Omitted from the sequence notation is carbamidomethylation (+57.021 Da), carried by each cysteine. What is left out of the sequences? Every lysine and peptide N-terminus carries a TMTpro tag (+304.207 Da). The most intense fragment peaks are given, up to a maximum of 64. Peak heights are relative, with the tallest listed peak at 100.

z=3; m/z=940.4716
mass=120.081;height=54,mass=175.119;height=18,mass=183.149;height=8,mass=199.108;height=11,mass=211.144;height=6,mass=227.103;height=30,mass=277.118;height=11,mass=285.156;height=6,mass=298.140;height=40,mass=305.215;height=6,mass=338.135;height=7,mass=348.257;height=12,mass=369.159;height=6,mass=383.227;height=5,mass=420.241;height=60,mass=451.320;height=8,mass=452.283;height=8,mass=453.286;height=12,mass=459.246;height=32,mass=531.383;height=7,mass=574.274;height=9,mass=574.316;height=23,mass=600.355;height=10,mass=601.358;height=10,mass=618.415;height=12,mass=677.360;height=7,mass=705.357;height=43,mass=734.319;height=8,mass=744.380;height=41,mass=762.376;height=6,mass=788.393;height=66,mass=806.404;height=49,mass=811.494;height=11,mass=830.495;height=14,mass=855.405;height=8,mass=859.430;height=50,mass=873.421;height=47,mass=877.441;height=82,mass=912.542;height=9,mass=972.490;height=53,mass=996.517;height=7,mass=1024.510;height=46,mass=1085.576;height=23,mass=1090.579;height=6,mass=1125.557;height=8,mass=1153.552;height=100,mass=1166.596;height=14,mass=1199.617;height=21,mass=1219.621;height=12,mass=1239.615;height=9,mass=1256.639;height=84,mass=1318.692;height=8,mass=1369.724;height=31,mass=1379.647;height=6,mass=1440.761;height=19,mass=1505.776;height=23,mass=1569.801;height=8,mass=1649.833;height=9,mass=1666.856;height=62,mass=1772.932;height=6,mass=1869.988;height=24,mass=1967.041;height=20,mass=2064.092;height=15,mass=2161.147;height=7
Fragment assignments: 175.119 [y1], 459.246 [y3], 574.274 [y4], 744.380 [y6], 873.421 [y7], 972.490 [y8], 1085.576 [y9], 1199.617 [y10], 1256.639 [y11], 1369.724 [y12], 1440.761 [y13], 1569.801 [y14], 1666.856 [y15], 420.241 [b1], 574.316 [b3], 705.357 [b4], 806.404 [b5], 877.441 [b6], 1024.510 [b7], 1153.552 [b8], 1379.647 [b10], 855.405 [y7-18], 1239.615 [y11-17], 1649.833 [y15-17], 788.393 [b5-18], 859.430 [b6-18], 677.360 [a4], 996.517 [a7], 1125.557 [a8], 199.108 [internal-EP-28], 227.103 [internal-EP], 277.118 [internal-FE], 285.156 [internal-LGN], 298.140 [internal-PEA], 120.081 [imm F], 305.215 [cleaved tag]
Proposed peptide: DPGMTAFEPEALGNLVEGLDFHR
Match probability: 0.99
Mods: only the fixed ones; Elemental formula: C119[13C]7H192N30[15N]2O39S; Calculated monoisotopic mass: 2818.3921 Da; Mass error: +0.3 ppm; Explained intensity: 80%; Source protein: Calcium/calmodulin-dependent protein kinase type II subunit alpha (Camk2a, P11275); Taxon: Rattus norvegicus; Observed mass: 2818.393 Da; Order not fixed by the main ion series: P2-G3, G18-L19, F21-H22

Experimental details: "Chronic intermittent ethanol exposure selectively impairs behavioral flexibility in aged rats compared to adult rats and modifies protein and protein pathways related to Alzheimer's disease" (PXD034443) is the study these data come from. Sample organism: Rattus norvegicus. Sample conditions: material: hippocampus; time: aged (70 weeks old at start); tmt mix: ethanol gavage and water gavage rats; fraction: 22. The digesting enzyme was trypsin. Measured on Q Exactive HF.